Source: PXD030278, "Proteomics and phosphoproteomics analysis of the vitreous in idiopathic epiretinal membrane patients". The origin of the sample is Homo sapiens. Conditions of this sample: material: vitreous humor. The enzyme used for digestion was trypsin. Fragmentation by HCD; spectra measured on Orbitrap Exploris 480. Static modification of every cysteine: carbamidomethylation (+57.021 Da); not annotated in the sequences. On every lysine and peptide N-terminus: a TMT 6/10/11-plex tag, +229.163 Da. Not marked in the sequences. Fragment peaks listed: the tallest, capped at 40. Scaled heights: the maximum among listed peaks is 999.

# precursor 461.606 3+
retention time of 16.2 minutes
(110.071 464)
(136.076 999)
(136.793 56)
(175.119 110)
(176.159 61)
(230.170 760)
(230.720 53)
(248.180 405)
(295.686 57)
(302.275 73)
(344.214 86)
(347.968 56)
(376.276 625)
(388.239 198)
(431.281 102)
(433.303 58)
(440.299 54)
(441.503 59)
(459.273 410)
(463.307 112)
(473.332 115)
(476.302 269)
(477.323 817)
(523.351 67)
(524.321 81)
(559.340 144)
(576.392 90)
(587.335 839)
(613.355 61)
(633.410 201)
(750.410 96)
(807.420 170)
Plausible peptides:
#1 GTAQYGVTK (confident)
PTMs: only the fixed ones; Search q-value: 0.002; Measured neutral mass: 1381.796 Da
Fragment annotation:
imm Y 136.08
b4 587.34
y2 477.32
cleaved tag 230.17
y1 376.28
b3 459.27
y4 633.41
b2 388.24
b6 807.42
a4 559.34
a3 431.28
y3 576.39